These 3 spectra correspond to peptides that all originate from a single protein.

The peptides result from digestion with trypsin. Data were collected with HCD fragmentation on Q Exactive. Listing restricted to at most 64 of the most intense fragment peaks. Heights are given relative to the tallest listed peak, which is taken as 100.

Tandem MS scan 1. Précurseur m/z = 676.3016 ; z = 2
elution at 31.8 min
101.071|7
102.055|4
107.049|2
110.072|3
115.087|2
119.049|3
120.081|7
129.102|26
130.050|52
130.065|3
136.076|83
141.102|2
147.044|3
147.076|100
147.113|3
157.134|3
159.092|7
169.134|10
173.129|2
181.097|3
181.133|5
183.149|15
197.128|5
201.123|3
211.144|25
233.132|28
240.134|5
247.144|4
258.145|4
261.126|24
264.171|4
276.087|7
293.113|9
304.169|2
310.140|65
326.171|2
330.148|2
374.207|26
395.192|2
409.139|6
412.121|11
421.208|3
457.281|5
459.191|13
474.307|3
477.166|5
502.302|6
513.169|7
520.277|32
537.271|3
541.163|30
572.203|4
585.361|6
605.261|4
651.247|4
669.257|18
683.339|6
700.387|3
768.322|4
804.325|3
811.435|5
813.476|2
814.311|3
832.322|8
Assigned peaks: 147.08 -> y1, 310.14 -> y2, 520.28 -> y4, 683.34 -> y5, 811.44 -> y6, 261.13 -> b2, 412.12 -> b3, 541.16 -> b4, 669.26 -> b5, 832.32 -> b6, 130.05 -> y1-NH3, 293.11 -> y2-NH3, 197.13 -> b2-CH4SO, 477.17 -> b4-CH4SO, 605.26 -> b5-CH4SO, 651.25 -> b5-H2O, 768.32 -> b6-CH4SO, 814.31 -> b6-H2O, 233.13 -> a2, 513.17 -> a4, 804.33 -> a6, 183.15 -> int PL-CO, 211.14 -> int PL, 240.13 -> int EK-H2O, 258.15 -> int EK, 374.21 -> int YPL, 409.14 -> int C(triox)EK, 421.21 -> int EKY, 502.30 -> int KYPL, 537.27 -> int YPLY, 572.20 -> int C(triox)EKY, 101.07 -> immonium Q, 102.06 -> immonium E, 136.08 -> immonium Y
Putative peptide: M(ox)LC(triox)EKYPLYQ
Conf.: fairly confident
Other candidates: none found

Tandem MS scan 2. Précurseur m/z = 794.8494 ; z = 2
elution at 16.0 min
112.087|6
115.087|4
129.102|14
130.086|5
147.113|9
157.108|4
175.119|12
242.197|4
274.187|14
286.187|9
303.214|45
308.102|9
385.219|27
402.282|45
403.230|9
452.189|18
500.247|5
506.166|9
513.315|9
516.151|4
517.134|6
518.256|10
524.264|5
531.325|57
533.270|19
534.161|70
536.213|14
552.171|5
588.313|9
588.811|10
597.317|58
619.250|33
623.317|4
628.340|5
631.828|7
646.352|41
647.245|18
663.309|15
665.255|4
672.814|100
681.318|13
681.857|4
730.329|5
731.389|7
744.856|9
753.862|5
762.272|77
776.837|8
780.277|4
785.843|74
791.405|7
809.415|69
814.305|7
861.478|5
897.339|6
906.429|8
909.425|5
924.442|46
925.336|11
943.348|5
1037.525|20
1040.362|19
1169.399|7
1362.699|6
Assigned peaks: 147.11 -> y1, 303.21 -> y2, 402.28 -> y3, 531.33 -> y4, 646.35 -> y5, 809.42 -> y6, 924.44 -> y7, 1037.53 -> y8, 597.32 -> y9 2+, 672.81 -> y10 2+, 730.33 -> y11 2+, 552.17 -> b4, 665.26 -> b5, 780.28 -> b6, 943.35 -> b7, 129.10 -> y1-H2O, 130.09 -> y1-NH3, 286.19 -> y2-NH3, 513.32 -> y4-H2O, 628.34 -> y5-H2O, 791.41 -> y6-H2O, 906.43 -> y7-H2O, 588.31 -> y9-H2O 2+, 534.16 -> b4-H2O, 647.25 -> b5-H2O, 762.27 -> b6-H2O, 925.34 -> b7-H2O, 1040.36 -> b8-H2O, 1169.40 -> b9-H2O, 785.84 -> p-H2O 2+, 308.10 -> int C(triox)R, 385.22 -> int RID, 500.25 -> int DEVR, 536.21 -> int DC(triox)RI, 112.09 -> immonium R-NH3, 588.81 -> y9-H2O 2+ iso1
Putative peptide: EDC(triox)RIDYDEVRK
Conf.: fairly confident
Other candidates: none found

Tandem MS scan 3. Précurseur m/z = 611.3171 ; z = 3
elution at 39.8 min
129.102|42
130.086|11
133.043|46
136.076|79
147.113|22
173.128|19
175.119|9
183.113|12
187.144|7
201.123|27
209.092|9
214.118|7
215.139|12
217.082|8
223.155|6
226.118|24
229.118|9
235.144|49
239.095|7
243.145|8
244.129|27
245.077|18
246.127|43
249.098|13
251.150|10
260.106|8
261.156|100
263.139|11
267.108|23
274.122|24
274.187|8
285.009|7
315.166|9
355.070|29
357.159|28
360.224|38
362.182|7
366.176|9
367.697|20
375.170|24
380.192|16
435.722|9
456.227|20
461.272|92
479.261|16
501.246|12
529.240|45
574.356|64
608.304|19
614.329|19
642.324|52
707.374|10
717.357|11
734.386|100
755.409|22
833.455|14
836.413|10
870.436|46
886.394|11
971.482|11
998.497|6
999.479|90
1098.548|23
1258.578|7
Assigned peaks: 147.11 -> y1, 261.16 -> y2, 360.22 -> y3, 461.27 -> y4, 574.36 -> y5, 734.39 -> y6, 367.70 -> y6 2+, 833.46 -> y7, 263.14 -> b2, 529.24 -> b4, 642.32 -> b5, 755.41 -> b6, 870.44 -> b7, 435.72 -> b7 2+, 999.48 -> b8, 1098.55 -> b9, 1258.58 -> b10, 129.10 -> y1-H2O, 130.09 -> y1-NH3, 243.15 -> y2-H2O, 244.13 -> y2-NH3, 717.36 -> y6-NH3, 235.14 -> a2, 501.25 -> a4, 614.33 -> a5, 971.48 -> a8, 173.13 -> int TV-CO, 183.11 -> int TV-H2O, 187.14 -> int IT-CO, 201.12 -> int TV, 214.12 -> int VN, 215.14 -> int IT, 217.08 -> int DE-CO, 223.16 -> int HI-CO, 229.12 -> int VQ(deam), 245.08 -> int DE, 246.13 -> int C(cam)I-CO, 251.15 -> int HI, 260.11 -> int VC(cam), 267.11 -> int Q(deam)H, 274.12 -> int C(cam)I, 315.17 -> int TVN, 357.16 -> int C(cam)IT-H2O, 366.18 -> int VQ(deam)H, 375.17 -> int C(cam)IT, 380.19 -> int Q(deam)HI, 479.26 -> int VQ(deam)HI, 133.04 -> immonium C(cam), 136.08 -> immonium Y
Putative peptide: YVQ(deam)HILDEVC(cam)ITVNK
Conf.: fairly confident
Other candidates: none found

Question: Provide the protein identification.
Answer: Serine hydroxymethyltransferase (glyA, A3DEB1, Acetivibrio thermocellus).

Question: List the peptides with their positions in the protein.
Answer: EDCRIDYDEVRK (149-160), YVQHILDEVCITVNK (329-343), MLCEKYPLYQ (403-412).

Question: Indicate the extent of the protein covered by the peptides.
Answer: Coverage 9% (37/412 residues).